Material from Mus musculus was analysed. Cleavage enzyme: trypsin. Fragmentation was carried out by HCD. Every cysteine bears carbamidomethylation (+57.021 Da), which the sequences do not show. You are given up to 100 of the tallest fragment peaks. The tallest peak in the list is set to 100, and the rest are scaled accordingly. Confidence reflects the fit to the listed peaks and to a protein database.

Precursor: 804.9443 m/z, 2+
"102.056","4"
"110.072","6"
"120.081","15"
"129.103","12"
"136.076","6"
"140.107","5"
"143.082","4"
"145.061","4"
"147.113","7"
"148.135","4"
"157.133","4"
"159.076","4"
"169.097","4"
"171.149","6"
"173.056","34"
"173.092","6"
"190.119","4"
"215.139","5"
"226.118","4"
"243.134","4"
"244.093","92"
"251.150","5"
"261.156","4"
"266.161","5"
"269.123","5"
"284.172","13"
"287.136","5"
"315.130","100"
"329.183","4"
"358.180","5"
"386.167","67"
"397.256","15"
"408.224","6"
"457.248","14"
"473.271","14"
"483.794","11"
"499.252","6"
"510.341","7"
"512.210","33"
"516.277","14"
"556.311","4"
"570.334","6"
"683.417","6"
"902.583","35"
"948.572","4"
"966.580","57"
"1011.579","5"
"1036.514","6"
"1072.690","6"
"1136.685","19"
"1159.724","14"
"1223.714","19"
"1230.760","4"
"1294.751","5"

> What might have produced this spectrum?
  [Carbamyl]-EAAASGLPLM[Oxidation]VIIHK: 0.90

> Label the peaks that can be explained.
315.130,b3+
244.093,b2+
386.167,b4+
966.580,y8+
902.583,y8-CH4SO+
173.056,b1+
512.210,b6-H2O+
1223.714,y11+
1136.685,y10+
397.256,y3+
1159.724,y11-CH4SO+
457.248,int PLM[Oxidation]V
284.172,y2+
129.103,y1-H2O+
483.794,y8++
510.341,y4+
147.113,y1+
110.072,Imm-H
570.334,int PLM[Oxidation]VI
683.417,int PLM[Oxidation]VII
1072.690,y10-CH4SO+
287.136,a3+
266.161,y2-H2O+
1294.751,y12+
251.150,int IH
358.180,int PLM[Oxidation]
1230.760,y12-CH4SO+
159.076,int AS
102.056,Imm-E
329.183,int ASGL
143.082,int AA
145.061,a1+

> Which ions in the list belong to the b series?
b1, b2, b3 and b4.